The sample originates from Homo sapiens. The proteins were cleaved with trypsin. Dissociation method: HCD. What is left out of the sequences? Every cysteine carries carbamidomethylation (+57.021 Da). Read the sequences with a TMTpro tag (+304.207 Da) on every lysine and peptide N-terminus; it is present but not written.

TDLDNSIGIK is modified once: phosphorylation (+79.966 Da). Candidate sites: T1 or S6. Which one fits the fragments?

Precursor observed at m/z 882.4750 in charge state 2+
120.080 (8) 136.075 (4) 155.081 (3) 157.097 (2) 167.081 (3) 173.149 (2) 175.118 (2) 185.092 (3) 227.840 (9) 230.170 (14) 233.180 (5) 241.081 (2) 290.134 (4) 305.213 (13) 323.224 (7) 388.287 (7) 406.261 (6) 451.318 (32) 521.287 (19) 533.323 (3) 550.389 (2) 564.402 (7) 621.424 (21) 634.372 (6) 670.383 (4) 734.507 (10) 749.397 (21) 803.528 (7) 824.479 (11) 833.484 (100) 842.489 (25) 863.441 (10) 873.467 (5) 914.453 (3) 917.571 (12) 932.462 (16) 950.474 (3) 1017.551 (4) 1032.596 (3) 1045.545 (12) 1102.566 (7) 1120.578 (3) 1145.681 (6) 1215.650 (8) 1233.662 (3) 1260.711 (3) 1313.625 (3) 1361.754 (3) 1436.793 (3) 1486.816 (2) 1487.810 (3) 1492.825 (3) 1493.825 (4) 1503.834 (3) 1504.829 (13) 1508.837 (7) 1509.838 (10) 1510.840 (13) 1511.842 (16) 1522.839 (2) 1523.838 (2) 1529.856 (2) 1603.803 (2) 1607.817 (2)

The modification must be on S6, not on T1, to fit b2 at 521.287, b4 at 749.397 and b5 at 863.441. Modification site S6, peptide TDLDNS(+79.97)IGIK.

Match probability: 99%
Ions assigned: 305.213 -> tag ion, 406.261 -> b1, 451.318 -> y1, 521.287 -> b2, 564.402 -> y2, 621.424 -> y3, 634.372 -> b3, 734.507 -> y4, 749.397 -> b4, 803.528 -> y5-H3PO4, 833.484 -> parent-H3PO4++, 863.441 -> b5, 873.467 -> parent-H2O++, 917.571 -> y6-H3PO4, 932.462 -> b6-H3PO4, 1032.596 -> y7-H3PO4, 1045.545 -> b7-H3PO4, 1102.566 -> b8-H3PO4, 1145.681 -> y8-H3PO4, 1215.650 -> b9-H3PO4, 1260.711 -> y9-H3PO4, 1313.625 -> b9